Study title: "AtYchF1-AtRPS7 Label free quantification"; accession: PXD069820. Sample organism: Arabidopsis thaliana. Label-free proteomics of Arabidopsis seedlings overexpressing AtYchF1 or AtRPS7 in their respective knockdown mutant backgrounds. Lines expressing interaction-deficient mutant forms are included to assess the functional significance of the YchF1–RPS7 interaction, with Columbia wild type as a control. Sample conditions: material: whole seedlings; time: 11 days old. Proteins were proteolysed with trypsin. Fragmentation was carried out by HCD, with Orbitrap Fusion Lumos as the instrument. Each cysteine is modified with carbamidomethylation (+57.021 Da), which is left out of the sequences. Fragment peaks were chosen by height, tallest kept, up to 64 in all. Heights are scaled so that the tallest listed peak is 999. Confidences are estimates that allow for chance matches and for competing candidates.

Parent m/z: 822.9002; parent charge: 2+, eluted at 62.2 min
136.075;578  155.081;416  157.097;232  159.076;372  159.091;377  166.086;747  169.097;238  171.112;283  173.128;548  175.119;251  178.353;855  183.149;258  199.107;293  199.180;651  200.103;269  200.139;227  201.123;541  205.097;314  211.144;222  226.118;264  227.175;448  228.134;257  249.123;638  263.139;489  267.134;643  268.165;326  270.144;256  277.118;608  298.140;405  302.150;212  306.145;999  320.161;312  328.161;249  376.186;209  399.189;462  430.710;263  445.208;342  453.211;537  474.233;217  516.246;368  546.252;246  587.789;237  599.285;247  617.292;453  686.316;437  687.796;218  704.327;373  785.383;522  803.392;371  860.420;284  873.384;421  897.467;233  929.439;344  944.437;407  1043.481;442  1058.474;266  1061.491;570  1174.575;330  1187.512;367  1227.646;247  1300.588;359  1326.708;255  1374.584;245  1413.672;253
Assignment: TPAEFASVGSNIFGTF (99%)
Modifications: none
Chemical formula: C76H109N17O24
Calculated mass: 1643.7831 Da
Precursor error: +1.6 ppm
Explained intensity: 44%
Cleavages seen: 12 of 15
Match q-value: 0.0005
From protein: Glutathione S-transferase DHAR1, mitochondrial (DHAR1, Q9FWR4)
Location: 91-106
Organism: Arabidopsis thaliana
Order not shown by the fragments: T1-P2, S10-N11, F13-G14
Matched peaks: {"166.086": "y(1)", "171.112": "a(2)", "199.107": "b(2)", "249.123": "y(2)-H2O", "267.134": "y(2)", "270.144": "b(3)", "298.140": "int. PAE", "306.145": "y(3)-H2O", "399.189": "b(4)", "445.208": "int. PAEF", "453.211": "y(4)-H2O", "516.246": "int. PAEFA", "546.252": "b(5)", "599.285": "b(6)-H2O", "617.292": "b(6)", "686.316": "b(7)-H2O", "704.327": "b(7)", "785.383": "y(7)", "803.392": "b(8)", "860.420": "b(9)", "929.439": "b(10)-H2O", "1043.481": "b(11)-H2O", "1061.491": "b(11)", "1174.575": "b(12)"}